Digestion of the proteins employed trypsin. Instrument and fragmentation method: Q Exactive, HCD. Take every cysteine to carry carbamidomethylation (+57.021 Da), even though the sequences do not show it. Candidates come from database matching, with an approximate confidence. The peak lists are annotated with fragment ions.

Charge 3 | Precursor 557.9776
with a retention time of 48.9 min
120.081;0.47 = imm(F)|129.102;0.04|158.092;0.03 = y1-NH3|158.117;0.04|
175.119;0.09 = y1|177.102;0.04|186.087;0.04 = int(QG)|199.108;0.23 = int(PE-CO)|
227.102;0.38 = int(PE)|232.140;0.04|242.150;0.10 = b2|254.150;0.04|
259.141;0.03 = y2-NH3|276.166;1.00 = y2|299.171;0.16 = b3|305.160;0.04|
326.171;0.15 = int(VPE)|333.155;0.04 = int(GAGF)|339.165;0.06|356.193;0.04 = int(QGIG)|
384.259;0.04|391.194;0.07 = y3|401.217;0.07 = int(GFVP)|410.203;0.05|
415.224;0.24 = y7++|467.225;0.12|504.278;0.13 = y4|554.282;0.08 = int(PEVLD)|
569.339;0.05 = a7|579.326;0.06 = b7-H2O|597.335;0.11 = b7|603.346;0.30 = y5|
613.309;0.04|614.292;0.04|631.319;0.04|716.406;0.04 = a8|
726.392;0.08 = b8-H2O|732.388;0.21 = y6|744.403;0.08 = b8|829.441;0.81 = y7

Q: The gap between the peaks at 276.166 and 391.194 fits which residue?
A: Gap of 115.028 observed, consistent with residue mass 115.027 for aspartate (D).

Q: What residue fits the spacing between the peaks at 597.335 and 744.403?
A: A difference of 147.068 is observed; it matches phenylalanine (F), residue mass 147.068.

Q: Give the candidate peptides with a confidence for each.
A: IQGIGAGFVPEVLDTR, 0.99